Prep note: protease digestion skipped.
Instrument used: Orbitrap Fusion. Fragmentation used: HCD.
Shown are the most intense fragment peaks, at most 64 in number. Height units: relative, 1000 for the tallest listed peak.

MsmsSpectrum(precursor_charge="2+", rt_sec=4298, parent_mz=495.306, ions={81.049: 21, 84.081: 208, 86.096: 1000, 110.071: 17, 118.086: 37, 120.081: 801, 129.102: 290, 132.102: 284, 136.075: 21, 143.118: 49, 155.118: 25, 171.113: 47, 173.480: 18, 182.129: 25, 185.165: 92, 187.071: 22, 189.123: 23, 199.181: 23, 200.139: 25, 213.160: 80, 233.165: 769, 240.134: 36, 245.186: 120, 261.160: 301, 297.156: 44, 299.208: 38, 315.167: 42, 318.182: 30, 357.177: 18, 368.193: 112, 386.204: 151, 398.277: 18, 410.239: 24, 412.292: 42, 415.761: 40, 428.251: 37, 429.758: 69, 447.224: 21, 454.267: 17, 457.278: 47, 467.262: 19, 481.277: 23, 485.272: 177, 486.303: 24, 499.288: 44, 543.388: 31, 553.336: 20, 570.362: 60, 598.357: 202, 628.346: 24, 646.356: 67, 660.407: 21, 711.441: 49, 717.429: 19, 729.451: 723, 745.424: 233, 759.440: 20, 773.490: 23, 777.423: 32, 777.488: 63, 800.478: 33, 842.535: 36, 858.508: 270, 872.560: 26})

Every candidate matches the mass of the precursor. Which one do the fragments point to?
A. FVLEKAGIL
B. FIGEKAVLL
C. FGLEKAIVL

Answer: B
Matched b and y fragment ions: 6 for A, 12 for B and 9 for C.

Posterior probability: 0.99
Identified fragments:
- 86.10: Imm-L/I
- 120.08: Imm-F
- 233.17: a2
- 729.45: y7
- 261.16: b2
- 132.10: y1
- 858.51: b8
- 745.42: b7
- 84.08: Imm-K-NH3
- 386.20: GEKA internal
- 245.19: y2
- 185.17: VL-CO internal
- 213.16: VL internal
- 429.76: b8++
- 646.36: b6
- 143.12: IG-CO internal
- 711.44: y7-H2O
- 171.11: IG internal
- 315.17: b6-NH3++
- 412.29: KAVL internal
- 299.21: KAV internal
- 428.25: IGEK internal
- 842.54: y8
- 543.39: y5
- 318.18: b3
- 200.14: KA internal
- 628.35: b6-H2O
- 486.30: precursor-H2O++
- 187.07: GE internal
- 447.22: b4
- 717.43: a7